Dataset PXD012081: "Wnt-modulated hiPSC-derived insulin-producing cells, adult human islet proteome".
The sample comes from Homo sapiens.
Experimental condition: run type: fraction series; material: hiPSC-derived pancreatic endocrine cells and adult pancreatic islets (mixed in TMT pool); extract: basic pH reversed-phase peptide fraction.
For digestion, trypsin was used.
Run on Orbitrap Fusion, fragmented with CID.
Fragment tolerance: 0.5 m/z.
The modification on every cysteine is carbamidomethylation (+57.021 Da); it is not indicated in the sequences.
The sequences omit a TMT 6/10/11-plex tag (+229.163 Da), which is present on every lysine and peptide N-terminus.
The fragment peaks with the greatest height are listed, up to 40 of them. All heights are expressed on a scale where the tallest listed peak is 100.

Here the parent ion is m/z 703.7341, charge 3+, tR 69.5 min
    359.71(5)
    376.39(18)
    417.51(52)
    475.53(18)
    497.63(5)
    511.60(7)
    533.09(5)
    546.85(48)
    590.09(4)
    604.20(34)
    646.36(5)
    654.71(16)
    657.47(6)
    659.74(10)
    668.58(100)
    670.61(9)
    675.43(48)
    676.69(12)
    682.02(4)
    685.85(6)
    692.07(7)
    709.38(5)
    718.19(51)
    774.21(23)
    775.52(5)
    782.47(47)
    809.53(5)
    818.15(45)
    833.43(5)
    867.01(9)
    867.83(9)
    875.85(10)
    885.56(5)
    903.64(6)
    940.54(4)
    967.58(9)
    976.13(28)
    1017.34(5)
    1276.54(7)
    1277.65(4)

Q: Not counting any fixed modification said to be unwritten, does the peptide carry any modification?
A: No, none to report.

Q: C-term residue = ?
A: Lysine (K).

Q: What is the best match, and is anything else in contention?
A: {"KMDSTANEVEAVK": "99%"}

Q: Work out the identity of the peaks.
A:
  359.71 b2 2+
  376.39 y1
  417.51 b3 2+
  475.53 y2
  511.60 b5 2+
  546.85 b6 2+
  604.20 b7 2+
  657.47 y4-H2O
  659.74 b8-H2O 2+ or b8-NH3 2+
  668.58 b8 2+
  675.43 y4
  718.19 b9 2+
  782.47 b10 2+
  818.15 b11 2+
  833.43 b3
  867.83 b12 2+
  885.56 y6-H2O